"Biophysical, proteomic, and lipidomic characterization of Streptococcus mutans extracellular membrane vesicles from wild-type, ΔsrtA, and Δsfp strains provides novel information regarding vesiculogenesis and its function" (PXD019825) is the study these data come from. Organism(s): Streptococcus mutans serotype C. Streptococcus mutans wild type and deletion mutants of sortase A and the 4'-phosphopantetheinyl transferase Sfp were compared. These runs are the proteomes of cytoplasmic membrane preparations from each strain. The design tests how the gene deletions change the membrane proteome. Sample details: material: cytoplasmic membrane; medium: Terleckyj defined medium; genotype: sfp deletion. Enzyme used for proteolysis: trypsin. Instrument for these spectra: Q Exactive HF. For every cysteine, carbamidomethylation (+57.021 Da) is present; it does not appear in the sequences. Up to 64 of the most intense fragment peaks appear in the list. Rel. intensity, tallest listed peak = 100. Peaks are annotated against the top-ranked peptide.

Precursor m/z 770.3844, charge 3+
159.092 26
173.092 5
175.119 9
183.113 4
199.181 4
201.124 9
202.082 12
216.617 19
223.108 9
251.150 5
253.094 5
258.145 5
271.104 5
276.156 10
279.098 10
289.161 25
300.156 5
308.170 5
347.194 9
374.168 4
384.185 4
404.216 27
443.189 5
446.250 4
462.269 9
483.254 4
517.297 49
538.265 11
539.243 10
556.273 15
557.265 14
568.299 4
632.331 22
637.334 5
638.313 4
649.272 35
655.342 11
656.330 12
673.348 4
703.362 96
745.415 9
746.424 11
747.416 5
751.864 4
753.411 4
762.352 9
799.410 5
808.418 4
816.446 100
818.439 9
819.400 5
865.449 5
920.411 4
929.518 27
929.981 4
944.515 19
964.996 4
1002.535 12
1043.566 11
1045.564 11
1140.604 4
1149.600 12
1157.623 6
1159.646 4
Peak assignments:
mz,ion
276.156,y2 +EK
347.194,y3 +A
404.216,y4 +G
517.297,y5 +L
632.331,y6 +D
703.362,y7 +A
816.446,y8 +I
929.518,y9 +L
1043.566,y10 +N
1157.623,y11 +N
173.092,b2 +AT
374.168,b4 +NS
673.348,b7 +SLV
258.145,y2-H2O
799.410,y8-NH3
1140.604,y11-NH3
443.189,b5-H2O
556.273,b6-H2O
557.265,b6-NH3
655.342,b7-H2O
656.330,b7-NH3
819.400,b8-NH3
183.113,internal-SL-H2O
201.124,internal-SL
202.082,internal-NS
279.098,internal-YD
300.156,internal-IAD
Rank 1: ATNSSLVYDSNNNLIADLGAEK
Conf.: 90%
Elemental formula: C97H157N27O38; Bonds covered: 13 of 21; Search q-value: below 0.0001; Source protein: Penicillin-binding protein PBP1A (pbp1a, A0AAX1K0V0); Position in protein: 79-100; Neutral mass: 2308.131 Da